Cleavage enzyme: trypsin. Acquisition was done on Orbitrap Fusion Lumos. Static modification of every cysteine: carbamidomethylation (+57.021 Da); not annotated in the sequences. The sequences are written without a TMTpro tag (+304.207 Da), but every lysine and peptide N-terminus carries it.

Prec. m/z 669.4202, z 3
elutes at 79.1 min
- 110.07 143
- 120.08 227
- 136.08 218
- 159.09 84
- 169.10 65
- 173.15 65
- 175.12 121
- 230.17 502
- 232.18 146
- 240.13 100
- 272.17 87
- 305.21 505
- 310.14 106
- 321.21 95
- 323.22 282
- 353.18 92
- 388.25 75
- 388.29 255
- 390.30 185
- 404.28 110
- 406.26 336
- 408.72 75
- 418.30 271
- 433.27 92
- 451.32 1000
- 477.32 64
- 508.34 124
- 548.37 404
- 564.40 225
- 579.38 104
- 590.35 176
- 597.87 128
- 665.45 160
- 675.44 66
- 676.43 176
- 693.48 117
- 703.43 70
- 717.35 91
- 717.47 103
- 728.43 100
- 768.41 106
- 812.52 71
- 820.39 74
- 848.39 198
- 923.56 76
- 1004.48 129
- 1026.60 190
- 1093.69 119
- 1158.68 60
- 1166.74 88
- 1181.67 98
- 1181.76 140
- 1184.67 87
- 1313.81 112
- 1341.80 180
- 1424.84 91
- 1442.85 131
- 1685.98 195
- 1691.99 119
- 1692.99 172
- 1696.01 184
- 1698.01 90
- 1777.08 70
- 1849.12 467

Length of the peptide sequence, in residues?
The peptide is 9 residues long.

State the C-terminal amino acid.
Residue: lysine (K).

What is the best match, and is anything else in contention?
{"LKENTFTIK": "almost certain, 99%"}

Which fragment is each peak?
451.32 = y1+ | 305.21 = cleaved tag | 418.30 = b1+ | 120.08 = imm. F | 564.40 = y2+ | 390.30 = a1+ | 1341.80 = b6+ | 665.45 = y3+ | 1442.85 = b7+ | 597.87 = b5++ | 1093.69 = b4+ | 1313.81 = a6+ | 1424.84 = b7-H2O+ | 812.52 = y4+

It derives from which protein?
Elongator complex protein 2 (Elp2, Q91WG4), residues 254 to 262; number of other genes with the same peptide: 1.

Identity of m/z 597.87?
m/z 597.87 is assigned as b5++, that is, the first 5 residues (LKENT), charge 2+.